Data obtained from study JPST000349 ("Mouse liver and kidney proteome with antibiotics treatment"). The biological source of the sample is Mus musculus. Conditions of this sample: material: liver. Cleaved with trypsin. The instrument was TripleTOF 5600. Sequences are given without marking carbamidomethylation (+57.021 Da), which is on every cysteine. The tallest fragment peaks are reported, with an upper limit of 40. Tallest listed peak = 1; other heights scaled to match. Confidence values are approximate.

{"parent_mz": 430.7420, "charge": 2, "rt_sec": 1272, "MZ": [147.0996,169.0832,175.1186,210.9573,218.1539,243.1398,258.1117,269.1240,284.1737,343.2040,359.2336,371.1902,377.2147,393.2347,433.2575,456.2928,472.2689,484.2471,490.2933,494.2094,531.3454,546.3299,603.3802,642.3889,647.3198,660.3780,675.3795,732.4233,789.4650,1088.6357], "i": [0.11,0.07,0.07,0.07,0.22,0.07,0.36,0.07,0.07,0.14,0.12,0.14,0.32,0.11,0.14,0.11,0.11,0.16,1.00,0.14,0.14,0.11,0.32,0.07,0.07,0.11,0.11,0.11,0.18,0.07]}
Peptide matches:
1. AGEILTTR, 90%
Modified residues: none | Calculated mass: 859.4763 Da | Matched intensity: 47% | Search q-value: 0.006 | From protein: Phosphatidylcholine translocator ABCB4 (Abcb4, P21440) | Location: 776-783 | Precursor neutral mass: 859.469 Da | Stretches of unproven order: A1-G2
Explained peaks: y1 at 175.1186, b3 at 258.1117, b4 at 371.1902, y3 at 377.2147, y4 at 490.2933, y5 at 603.3802, y6 at 732.4233